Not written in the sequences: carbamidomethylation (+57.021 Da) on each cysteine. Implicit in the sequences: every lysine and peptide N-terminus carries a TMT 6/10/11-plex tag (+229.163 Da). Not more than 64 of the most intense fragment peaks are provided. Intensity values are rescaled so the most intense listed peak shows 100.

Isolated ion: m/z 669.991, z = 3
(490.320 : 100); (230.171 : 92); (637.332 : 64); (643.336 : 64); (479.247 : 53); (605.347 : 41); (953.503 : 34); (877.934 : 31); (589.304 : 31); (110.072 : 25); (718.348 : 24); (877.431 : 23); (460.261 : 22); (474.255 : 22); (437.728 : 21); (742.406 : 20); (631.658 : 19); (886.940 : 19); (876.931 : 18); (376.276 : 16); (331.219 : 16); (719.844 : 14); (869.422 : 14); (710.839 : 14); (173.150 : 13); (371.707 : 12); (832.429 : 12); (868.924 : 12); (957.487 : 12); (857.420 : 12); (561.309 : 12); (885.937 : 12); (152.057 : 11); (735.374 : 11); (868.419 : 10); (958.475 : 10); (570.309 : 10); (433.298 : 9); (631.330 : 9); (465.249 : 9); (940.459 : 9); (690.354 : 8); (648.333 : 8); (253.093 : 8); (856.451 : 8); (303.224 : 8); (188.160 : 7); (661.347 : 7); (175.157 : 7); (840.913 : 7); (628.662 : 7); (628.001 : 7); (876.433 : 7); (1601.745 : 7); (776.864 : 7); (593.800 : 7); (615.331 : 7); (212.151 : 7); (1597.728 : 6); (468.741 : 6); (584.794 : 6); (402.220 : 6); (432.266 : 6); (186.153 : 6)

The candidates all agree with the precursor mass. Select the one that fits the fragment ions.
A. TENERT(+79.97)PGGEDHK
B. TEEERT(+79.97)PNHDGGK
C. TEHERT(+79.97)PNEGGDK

The answer is B. Number of matched b and y ions: 3 for A, 13 for B and 4 for C.

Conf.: secure, 99%
Peak annotations: 110.072 Imm-H, 230.171 intact tag, 253.093 internal-HD, 303.224 a1, 331.219 b1, 371.707 y5++, 376.276 y1, 432.266 a2, 433.298 y2, 437.728 b5++, 460.261 b2, 468.741 y7-NH3++, 479.247 b6-H3PO4++, 490.320 y3, 561.309 a3, 584.794 b8-H3PO4++, 589.304 b3, 605.347 y4, 637.332 precursor-H3PO4+++, 661.347 y10-H3PO4++, 690.354 a4, 710.839 b10-H3PO4++, 718.348 b4, 742.406 y5, 856.451 y6, 857.420 b5-NH3, 953.503 y7, 957.487 b6-H3PO4, 958.475 b6-H3PO4 isotope